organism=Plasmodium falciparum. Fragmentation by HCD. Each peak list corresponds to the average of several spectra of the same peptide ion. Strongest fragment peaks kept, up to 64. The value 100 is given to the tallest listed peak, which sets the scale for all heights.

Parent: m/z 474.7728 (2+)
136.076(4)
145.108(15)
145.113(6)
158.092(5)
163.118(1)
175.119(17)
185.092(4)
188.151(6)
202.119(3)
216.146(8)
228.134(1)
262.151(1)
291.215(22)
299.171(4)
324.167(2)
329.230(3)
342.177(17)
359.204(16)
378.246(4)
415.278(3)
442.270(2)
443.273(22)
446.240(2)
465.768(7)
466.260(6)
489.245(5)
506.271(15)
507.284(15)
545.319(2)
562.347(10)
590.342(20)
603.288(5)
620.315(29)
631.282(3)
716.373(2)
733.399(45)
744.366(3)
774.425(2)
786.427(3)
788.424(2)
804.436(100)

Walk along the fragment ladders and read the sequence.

Given a precursor m/z of 474.7728 and a charge of 2+, the neutral mass equals 947.531 Da.

y series read C-terminus first; origin at water plus a proton (19.018):
y1 175.119: +156.101 = R
y2 262.151: +87.032 = S
y3 359.204: +97.053 = P
y4 506.271: +147.067 = F
y5 620.315: +114.044 = N
y6 733.399: +113.084 = L/I
MH+ - last y ion: 215.14 = A with the terminal +144.10

Reading from the N-terminal end, the b series starts at a proton (1.007):
b1 216.146: +215.139 = A with the terminal +144.10
b2 329.230: +113.084 = L/I
b3 443.273: +114.043 = N
b4 590.342: +147.069 = F
b6 774.425: +184.083 = possibly P + S
MH+ minus water minus the last b ion: 156.10 = R

The match is the peptide (itraq4)-ALNFPSR. Its calculated mass is 947.531 Da. The masses do not tell L from I, so that choice is not read from the ladders.

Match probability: 0.99
Peaks accounted for:
- 733.399: y6
- 620.315: y5
- 443.273: b3
- 590.342: b4
- 175.119: y1
- 342.177: y3-NH3
- 359.204: y3
- 506.271: y4
- 145.108: intact tag
- 562.347: a4
- 216.146: b1
- 465.768: prec-H2O++
- 466.260: prec-NH3++
- 188.151: a1
- 158.092: y1-NH3
- 489.245: y4-NH3
- 603.288: y5-NH3
- 185.092: internal PS
- 329.230: b2
- 415.278: a3
- 774.425: b6
- 716.373: y6-NH3
- 262.151: y2
- 228.134: internal LN